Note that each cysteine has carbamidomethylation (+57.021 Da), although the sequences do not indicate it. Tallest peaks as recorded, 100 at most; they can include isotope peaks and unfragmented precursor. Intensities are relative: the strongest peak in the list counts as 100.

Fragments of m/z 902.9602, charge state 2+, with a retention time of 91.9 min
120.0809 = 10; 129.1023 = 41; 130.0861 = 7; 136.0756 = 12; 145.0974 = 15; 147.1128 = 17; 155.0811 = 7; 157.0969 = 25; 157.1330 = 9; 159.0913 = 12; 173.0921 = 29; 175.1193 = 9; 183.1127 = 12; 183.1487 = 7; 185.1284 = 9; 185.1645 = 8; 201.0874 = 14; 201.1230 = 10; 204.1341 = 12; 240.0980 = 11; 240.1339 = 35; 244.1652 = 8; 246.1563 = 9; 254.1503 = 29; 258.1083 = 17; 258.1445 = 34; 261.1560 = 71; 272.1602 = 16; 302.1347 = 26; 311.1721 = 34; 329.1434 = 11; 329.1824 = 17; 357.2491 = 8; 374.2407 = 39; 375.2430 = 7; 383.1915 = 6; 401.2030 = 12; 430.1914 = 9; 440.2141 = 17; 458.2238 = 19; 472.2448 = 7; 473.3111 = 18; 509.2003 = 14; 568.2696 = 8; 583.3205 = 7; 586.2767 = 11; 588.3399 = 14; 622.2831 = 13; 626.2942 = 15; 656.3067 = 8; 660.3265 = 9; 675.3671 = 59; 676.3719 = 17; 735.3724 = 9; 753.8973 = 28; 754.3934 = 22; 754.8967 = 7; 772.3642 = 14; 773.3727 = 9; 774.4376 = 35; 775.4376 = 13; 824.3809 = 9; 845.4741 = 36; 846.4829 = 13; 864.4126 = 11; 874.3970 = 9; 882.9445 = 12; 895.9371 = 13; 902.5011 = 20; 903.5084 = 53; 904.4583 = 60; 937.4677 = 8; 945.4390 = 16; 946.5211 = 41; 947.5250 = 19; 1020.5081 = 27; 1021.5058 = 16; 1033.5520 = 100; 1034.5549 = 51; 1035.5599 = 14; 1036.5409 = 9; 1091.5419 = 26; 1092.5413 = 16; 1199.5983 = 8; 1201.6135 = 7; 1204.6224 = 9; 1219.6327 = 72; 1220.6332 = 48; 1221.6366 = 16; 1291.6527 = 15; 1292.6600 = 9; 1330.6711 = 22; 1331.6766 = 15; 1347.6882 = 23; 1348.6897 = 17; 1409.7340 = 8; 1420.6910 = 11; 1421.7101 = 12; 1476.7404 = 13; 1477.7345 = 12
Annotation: 147.11 is y1 +K; 204.13 is y2 +G; 261.16 is y3 +G; 374.24 is y4 +I; 473.31 is y5 +V; 588.34 is y6 +D; 675.37 is y7 +S; 774.44 is y8 +V; 845.47 is y9 +A; 946.52 is y10 +T; 1033.55 is y11 +S; 1219.63 is y12 +W; 1347.69 is y13 +Q; 1476.74 is y14 +E; 157.10 is b2 +GV; 258.14 is b3 +T; 329.18 is b4 +A; 458.22 is b5 +E; 586.28 is b6 +Q; 772.36 is b7 +W; 130.09 is y1-NH3; 1201.61 is y12-H2O; 1330.67 is y13-NH3; 240.13 is b3-H2O; 311.17 is b4-H2O; 440.21 is b5-H2O; 568.27 is b6-H2O; 129.10 is a2; 145.10 is int TA-CO; 155.08 is int TA-H2O; 173.09 is int TA; 183.11 is int VT-H2O; 201.09 is int AE; 201.12 is int VT; 240.10 is int EQ-H2O; 254.15 is int VTA-H2O; 258.11 is int EQ; 272.16 is int VTA; 302.13 is int TAE; 329.14 is int AEQ; 401.20 is int VTAE; 430.19 is int TAEQ; 159.09 is W immonium; 375.24 is y4 iso1; 676.37 is y7 iso1; 773.37 is b7 iso1; 775.44 is y8 iso1; 846.48 is y9 iso1; 947.53 is y10 iso1; 1034.55 is y11 iso1; 1035.56 is y11 iso2; 1220.63 is y12 iso1; 1221.64 is y12 iso2; 1331.68 is y13-NH3 iso1; 1348.69 is y13 iso1; 1477.73 is y14 iso1
Putative peptide: GVTAEQWSTAVSDVIGGK
Reliability: 0.99
Molecular formula: C78H125N21O28
Calculated monoisotopic mass: 1803.9003 Da
Protein: Alanine--tRNA ligase (ALA1, A0ABP0ANR3)
Position in protein: 905-922
Measured neutral mass: 1803.906 Da
Residues whose order the peaks leave open: G1-V2
Likely also present: LVSPPLYVLTSTCLDK (2+, m/z 903.49): 824.38 is y7; 937.47 is y8; 1036.54 is y9; 1199.60 is y10; 1409.73 is y12

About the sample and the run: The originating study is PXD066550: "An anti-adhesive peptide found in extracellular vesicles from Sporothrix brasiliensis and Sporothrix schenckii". The sample originates from Sporothrix sp. Digestion was done with trypsin. Fragmentation by HCD; spectra measured on Orbitrap Exploris 480.